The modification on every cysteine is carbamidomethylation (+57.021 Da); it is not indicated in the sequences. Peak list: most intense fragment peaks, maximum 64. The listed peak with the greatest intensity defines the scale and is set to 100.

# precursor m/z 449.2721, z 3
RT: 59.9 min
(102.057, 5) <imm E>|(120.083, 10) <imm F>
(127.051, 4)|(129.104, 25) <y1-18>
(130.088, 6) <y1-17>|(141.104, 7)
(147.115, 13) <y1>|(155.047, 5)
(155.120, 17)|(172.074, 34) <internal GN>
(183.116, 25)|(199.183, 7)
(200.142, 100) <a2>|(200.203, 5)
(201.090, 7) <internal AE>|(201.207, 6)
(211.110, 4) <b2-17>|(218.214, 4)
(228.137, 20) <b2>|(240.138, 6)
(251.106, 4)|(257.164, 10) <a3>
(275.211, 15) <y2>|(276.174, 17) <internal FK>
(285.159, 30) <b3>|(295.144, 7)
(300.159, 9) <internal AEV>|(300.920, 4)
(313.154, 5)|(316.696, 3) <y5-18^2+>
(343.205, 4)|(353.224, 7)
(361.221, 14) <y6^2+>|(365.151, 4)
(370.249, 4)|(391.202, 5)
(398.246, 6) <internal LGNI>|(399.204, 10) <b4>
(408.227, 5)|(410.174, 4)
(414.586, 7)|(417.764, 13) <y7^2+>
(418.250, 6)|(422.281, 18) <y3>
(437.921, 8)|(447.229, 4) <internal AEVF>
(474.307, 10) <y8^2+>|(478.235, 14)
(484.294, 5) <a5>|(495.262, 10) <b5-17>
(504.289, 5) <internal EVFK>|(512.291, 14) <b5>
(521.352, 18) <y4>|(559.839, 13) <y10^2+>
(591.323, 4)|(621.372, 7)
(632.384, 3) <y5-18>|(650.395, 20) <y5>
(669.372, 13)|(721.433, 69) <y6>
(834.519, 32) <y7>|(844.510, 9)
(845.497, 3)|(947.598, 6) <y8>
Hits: {"NLGNIIAEVFKK": 0.99}
Mods: none | Molecular formula: C62H104N16O17 | Theoretical neutral mass: 1344.7765 Da | Precursor mass error: +13.3 ppm | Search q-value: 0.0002 | Taxon: Carnobacterium maltaromaticum

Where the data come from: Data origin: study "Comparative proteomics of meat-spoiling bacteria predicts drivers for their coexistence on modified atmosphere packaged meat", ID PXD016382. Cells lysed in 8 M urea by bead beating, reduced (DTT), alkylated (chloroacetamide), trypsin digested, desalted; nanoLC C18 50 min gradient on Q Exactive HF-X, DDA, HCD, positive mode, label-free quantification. Sample details: material: bacterial cells; medium: meat simulation medium; time: exponential growth phase. Protein cleavage by trypsin. Instrument: Q Exactive HF-X; fragmentation: HCD.